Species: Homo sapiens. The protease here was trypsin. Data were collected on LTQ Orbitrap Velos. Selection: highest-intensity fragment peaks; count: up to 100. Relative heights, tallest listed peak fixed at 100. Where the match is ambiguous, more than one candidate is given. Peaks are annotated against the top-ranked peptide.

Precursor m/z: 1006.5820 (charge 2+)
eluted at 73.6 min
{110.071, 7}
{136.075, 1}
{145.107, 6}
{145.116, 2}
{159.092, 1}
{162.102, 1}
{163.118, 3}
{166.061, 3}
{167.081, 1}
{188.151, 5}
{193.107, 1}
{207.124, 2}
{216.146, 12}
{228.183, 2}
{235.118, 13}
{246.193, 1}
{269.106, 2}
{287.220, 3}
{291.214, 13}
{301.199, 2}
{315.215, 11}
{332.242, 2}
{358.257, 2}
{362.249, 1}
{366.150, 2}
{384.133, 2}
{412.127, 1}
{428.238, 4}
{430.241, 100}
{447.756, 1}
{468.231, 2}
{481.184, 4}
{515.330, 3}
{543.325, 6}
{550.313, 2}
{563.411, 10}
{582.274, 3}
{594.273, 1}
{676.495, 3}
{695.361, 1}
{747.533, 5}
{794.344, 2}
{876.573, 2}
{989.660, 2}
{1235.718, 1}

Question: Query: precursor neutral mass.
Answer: Using (m/z − 1.00728) × 2, the mass is 2011.149 Da.

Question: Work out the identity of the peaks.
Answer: y1 +K(itraq4) at 291.214; y2 +K(itraq4) at 563.411; y3 +L at 676.495; y4 +A at 747.533; y5 +E at 876.573; y6 +I at 989.660; y8 +MD at 1235.718; b1 +(itraq4)-A at 216.146; b2 +V at 315.215; b3 +D at 430.241; b4 +I at 543.325; a1 at 188.151; a2 at 287.220; a4 at 515.330; int(PH-CO) at 207.124; int(PH) at 235.118; int(HM) at 269.106; int(HMD) at 384.133; int(PHMD) at 481.184; int(PHMDI) at 594.273; imm H at 110.071; tag ion at 145.107

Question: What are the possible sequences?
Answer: (itraq4)-AVDIPHMDIEALK(itraq4)K(itraq4) (confidence 99%)

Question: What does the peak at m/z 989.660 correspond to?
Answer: The peak at m/z 989.660 is y6: the last 6 residues (IEALKK), charge 1+.